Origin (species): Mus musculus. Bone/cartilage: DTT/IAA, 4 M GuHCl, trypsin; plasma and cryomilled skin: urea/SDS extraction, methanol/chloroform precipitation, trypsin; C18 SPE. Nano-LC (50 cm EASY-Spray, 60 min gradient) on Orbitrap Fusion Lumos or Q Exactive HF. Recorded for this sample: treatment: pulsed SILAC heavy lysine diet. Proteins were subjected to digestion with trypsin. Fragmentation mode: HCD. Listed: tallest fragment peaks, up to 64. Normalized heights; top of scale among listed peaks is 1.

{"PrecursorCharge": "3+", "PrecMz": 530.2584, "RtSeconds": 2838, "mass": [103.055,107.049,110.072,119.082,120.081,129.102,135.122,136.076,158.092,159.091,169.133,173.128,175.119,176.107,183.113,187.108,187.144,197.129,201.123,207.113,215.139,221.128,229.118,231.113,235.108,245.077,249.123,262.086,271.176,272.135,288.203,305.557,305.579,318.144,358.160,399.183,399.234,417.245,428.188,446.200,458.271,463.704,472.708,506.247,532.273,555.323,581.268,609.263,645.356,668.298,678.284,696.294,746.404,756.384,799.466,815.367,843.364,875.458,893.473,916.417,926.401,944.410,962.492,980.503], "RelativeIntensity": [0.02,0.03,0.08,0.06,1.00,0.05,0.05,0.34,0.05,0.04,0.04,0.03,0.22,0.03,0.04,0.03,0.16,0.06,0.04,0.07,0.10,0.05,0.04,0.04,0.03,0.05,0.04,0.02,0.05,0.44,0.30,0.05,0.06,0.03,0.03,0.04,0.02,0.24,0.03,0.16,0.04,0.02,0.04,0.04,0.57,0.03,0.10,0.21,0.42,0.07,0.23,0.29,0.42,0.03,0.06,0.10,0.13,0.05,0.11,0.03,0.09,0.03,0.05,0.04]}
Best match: RDSSYSFTLDELR
Estimated probability: 99%
Elemental formula: C68H105N19O25; Calculated monoisotopic mass: 1587.7529 Da; Mass error: +0.3 ppm; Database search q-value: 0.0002; From protein: Melanotransferrin (Meltf, Q9R0R1); Protein positions: 459-471; Protein's organism: Mus musculus
Peak labels: 175.119 y1 | 288.203 y2 | 417.245 y3 | 532.273 y4 | 645.356 y5 | 746.404 y6 | 893.473 y7 | 980.503 y8 | 272.135 b2 | 446.200 b4 | 609.263 b5 | 696.294 b6 | 843.364 b7 | 944.410 b8 | 472.708 b8^2+ | 158.092 y1-NH3 | 271.176 y2-NH3 | 399.234 y3-H2O | 875.458 y7-H2O | 962.492 y8-H2O | 428.188 b4-H2O | 678.284 b6-H2O | 926.401 b8-H2O | 463.704 b8-H2O^2+ | 581.268 a5 | 668.298 a6 | 815.367 a7 | 916.417 a8 | 187.144 int(TL-CO) | 197.129 int(TL-H2O) | 201.123 int(LD-CO) | 207.113 int(SF-CO) | 215.139 int(TL) | 221.128 int(FT-CO) | 229.118 int(LD) | 231.113 int(FT-H2O) | 235.108 int(SF) | 245.077 int(DE) | 249.123 int(FT) | 358.160 int(LDE) | 120.081 imm. F | 136.076 imm. Y